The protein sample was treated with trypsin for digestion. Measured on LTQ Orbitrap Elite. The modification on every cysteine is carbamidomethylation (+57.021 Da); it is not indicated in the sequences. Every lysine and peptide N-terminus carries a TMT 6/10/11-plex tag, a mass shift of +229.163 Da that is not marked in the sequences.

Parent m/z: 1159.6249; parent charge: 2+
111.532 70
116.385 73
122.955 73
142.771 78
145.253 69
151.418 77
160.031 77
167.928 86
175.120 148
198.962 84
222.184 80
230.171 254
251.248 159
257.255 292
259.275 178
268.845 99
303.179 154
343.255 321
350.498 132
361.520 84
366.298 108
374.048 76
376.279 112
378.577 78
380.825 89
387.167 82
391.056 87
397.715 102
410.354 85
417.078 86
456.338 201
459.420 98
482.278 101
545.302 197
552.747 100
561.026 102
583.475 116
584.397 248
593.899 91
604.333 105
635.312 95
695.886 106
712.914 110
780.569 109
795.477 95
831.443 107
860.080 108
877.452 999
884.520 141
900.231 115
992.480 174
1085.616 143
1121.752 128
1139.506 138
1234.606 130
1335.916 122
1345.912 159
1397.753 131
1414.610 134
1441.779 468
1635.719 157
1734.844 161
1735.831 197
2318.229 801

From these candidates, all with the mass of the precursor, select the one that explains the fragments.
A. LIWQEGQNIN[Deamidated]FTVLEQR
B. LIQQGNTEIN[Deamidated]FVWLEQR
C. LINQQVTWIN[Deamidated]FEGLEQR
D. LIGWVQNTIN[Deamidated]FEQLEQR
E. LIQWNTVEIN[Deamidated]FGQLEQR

The answer is LIQWNTVEIN[Deamidated]FGQLEQR, option E. Tally of matched b and y ions: 5 for A, 7 for B, 5 for C, 5 for D and 12 for E.

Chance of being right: 99%
Annotated peaks:
ion	m/z
y1	175.12
tag ion	230.17
y2	303.18
b1	343.26
b2	456.34
y4	545.30
b3	584.40
y7	877.45
b5	884.52
y8	992.48
y10	1234.61
b10	1441.78
y14	1734.84
p	2318.23